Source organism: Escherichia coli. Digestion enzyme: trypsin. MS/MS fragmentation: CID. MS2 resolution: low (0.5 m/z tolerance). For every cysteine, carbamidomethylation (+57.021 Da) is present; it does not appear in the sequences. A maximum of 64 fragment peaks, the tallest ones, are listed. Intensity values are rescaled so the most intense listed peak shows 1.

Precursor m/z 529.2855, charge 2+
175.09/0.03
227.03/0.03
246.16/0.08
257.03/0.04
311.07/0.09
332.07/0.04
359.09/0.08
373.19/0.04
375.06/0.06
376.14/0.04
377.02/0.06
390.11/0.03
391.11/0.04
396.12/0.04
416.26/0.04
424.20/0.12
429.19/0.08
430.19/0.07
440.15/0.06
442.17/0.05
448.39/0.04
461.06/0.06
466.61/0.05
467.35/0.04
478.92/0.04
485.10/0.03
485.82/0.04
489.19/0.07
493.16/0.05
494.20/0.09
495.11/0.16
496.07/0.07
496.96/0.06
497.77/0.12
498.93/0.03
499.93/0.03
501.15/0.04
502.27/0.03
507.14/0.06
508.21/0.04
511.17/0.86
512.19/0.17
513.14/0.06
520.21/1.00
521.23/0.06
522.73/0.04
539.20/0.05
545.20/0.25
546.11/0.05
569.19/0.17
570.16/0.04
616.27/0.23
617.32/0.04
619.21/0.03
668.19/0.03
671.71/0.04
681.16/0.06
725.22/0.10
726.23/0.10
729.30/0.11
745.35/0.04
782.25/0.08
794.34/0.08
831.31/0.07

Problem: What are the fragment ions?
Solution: 175.09 (y1); 246.16 (y2); 311.07 (b3-H2O); 359.09 (y3); 424.20 (b4-H2O); 430.19 (y4); 442.17 (b4); 495.11 (b5-H2O); 520.21 (precursor-H2O(2+)); 545.20 (y5); 546.11 (y5 M+1); 616.27 (y6); 617.32 (y6 M+1); 681.16 (b7-H2O); 729.30 (y7); 794.34 (b8-H2O)

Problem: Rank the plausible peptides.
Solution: EAQLADAIAR (99%)